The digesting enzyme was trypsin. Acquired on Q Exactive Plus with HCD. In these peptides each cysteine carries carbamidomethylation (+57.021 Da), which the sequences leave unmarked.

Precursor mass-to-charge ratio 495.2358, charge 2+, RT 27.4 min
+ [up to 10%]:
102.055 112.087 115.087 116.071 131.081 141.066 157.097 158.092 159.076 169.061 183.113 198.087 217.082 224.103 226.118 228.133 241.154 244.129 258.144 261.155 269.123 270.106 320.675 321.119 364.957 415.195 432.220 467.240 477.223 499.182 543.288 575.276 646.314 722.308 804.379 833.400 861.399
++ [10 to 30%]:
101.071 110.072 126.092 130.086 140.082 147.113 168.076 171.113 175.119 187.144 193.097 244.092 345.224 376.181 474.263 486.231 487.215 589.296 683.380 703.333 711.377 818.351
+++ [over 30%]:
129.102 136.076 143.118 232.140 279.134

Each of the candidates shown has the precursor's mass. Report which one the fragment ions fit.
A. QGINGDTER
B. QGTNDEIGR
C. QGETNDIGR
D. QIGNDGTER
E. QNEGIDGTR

B, that is, QGTNDEIGR. b and y ions with a match: 3 for A, 8 for B, 5 for C, 2 for D and 2 for E.

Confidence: 99%
Ion assignments:
a1 101.07
E immonium 102.06
R-17 immonium 112.09
a2 158.09
b2-18 168.08
b2-17 169.06
y1 175.12
y2 232.14
b3-18 269.12
b3-17 270.11
y3 345.22
y4 474.26
precursor-18^2 486.23
b5-17 499.18
y5 589.30
y6 703.33
y7 804.38
y8 861.40